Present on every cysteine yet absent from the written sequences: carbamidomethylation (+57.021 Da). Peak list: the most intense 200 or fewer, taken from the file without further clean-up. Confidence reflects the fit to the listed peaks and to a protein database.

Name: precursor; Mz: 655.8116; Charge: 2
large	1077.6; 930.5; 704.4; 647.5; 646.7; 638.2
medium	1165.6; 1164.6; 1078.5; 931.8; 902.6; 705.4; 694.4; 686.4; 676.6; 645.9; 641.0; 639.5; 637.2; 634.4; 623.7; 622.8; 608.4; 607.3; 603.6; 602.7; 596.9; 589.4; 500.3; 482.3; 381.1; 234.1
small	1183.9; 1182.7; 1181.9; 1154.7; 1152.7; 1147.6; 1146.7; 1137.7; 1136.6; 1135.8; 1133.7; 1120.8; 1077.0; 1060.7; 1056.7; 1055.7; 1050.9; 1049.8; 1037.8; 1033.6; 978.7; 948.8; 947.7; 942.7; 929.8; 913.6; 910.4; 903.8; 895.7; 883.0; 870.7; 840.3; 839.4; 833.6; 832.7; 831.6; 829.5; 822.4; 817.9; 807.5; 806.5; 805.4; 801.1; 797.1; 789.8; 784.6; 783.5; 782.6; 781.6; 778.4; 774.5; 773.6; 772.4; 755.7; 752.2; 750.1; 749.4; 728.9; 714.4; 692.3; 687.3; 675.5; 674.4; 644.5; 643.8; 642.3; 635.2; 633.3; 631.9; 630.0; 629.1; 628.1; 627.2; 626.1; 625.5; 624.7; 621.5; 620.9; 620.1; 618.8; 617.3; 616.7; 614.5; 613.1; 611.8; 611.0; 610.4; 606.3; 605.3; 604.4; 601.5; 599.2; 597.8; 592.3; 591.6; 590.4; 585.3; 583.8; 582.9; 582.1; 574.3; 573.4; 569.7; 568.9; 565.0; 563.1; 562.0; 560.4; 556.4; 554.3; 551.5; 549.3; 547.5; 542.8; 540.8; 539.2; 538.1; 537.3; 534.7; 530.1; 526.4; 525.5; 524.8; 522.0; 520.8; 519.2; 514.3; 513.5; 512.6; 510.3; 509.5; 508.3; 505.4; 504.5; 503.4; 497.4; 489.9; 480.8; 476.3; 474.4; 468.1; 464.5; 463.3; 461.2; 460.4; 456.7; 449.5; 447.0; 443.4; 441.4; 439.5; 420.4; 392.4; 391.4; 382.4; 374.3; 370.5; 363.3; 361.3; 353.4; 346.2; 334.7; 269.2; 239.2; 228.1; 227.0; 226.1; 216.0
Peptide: VRNCSSPEFSK
Assignment confidence: confident
Modified residues: only the fixed ones | Chemical formula: C54H87N17O19S | Monoisotopic mass: 1309.6085 Da | Cleavages seen: 6 of 10 | Source protein: Copine-1 (Cpne1, Q8C166) | Location: 49-59 | Species: Mus musculus | Order taken from the database: V1-S5
Peak assignments: 930.5 = b(8), 646.7 = precursor-H2O++, 704.4 = b(6), 1077.6 = b(9), 607.3 = y(5), 381.1 = y(3), 1078.5 = b(9) 13C, 1164.6 = b(10), 1165.6 = b(10) 13C, 705.4 = b(6) 13C, 686.4 = b(6)-H2O, 694.4 = y(6), 608.4 = y(5) 13C, 589.4 = y(5)-H2O or a(5), 617.3 = b(5), 239.2 = b(2)-NH3, 510.3 = y(4)

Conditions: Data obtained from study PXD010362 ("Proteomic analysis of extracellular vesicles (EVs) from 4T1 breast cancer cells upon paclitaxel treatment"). organism=Mus musculus. Sample conditions: strain: 4T1; material: extracellular vesicles; treatment: paclitaxel; time: 72 h; medium: EV-depleted medium with 5% FBS. Which instrument? LTQ Orbitrap Elite. Fragment masses are of low resolution, good to about 0.5 m/z.